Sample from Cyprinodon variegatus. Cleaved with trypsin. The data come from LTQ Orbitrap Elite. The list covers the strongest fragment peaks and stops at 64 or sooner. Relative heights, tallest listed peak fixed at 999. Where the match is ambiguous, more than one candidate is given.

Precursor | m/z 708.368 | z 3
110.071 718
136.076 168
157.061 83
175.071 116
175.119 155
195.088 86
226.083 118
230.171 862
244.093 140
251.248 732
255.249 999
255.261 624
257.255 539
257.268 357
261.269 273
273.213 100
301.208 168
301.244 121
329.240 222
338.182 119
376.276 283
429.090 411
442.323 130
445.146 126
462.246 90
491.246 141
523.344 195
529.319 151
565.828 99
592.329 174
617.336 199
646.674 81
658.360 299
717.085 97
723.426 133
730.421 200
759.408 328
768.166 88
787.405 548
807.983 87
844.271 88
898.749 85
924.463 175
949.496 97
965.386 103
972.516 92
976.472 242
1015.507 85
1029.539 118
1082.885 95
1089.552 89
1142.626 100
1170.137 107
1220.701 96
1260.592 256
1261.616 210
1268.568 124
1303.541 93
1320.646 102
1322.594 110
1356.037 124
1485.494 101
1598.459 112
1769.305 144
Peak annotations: 175.119 (y1 +R) | 617.336 (y6) | 730.421 (y7 +I) | 972.516 (y9 +NQ) | 1029.539 (y10 +G) | 1142.626 (y11 +L) | 301.208 (b1 +(+229.16)-A) | 529.319 (b3 +VE) | 658.360 (b4 +E) | 787.405 (b5 +E) | 924.463 (b6 +H) | 491.246 (b7^2 +G) | 273.213 (a1) | 759.408 (a5) | 110.071 (imm(H)) | 230.171 (whole tag)
Proposed peptide: (+229.16)-AVEEEHGLGNQIGLGSQR (highly likely)
Modifications: a TMT 6/10/11-plex tag on the N-terminus
Elemental formula: C86[13C]4H148N27[15N]O31
Calculated mass: 2122.0970 Da
Explained intensity: 32%
Backbone bonds with an ion: 11 of 17
Protein: Transmembrane protein 205 (A0A3Q2E5S2)
Protein's organism: Cyprinodon variegatus
Neutral mass: 2122.082 Da